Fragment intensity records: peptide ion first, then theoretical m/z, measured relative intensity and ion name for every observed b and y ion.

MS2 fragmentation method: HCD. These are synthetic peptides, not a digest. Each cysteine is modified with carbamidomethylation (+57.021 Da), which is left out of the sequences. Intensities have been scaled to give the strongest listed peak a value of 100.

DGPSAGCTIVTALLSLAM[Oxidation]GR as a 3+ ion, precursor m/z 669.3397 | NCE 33
173.056 7 b2
175.119 32 y1
232.140 11 y2
270.108 7 b3
357.140 4 b4
379.176 13 y3
382.210 4 y7^2+
428.178 14 b5
450.213 59 y4
563.297 33 y5
650.329 100 y6
763.413 55 y7
876.497 19 y8
947.534 10 y9
1048.582 13 y10
1147.650 6 y11

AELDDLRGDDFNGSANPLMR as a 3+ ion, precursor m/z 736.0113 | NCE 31
175.119 65 y1
201.087 100 b2
258.652 6 y4^2+
306.159 9 y2
351.192 7 y6^2+
407.209 17 b7^2+
419.243 5 y3
493.233 15 b9^2+
516.296 50 y4
553.774 3 y10^2+
630.339 31 y5
697.312 4 y13^2+
701.376 45 y6
709.813 8 b13^2+
753.329 2 b14^2+
788.408 35 y7
788.847 2 b15^2+
813.410 9 b7
831.904 26 y15^2+
845.430 49 y8
889.418 54 y16^2+
946.931 3 y17^2+
959.473 27 y9
985.458 1 b9
1003.473 33 y18^2+
1067.995 7 y19^2+
1100.485 25 b10
1106.541 5 y10
1221.568 5 y11
1247.554 13 b11
1361.597 6 b12
1418.618 7 b13

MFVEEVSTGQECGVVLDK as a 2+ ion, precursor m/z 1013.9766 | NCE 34
147.113 24 y1
262.140 49 y2
279.116 100 b2
375.224 52 y3
378.185 34 b3
474.292 49 y4
573.361 13 y5
630.382 19 y6
636.270 15 b5
790.413 18 y7
919.455 20 y8
1104.535 19 y10
1205.583 18 y11
1292.615 31 y12
1391.683 15 y13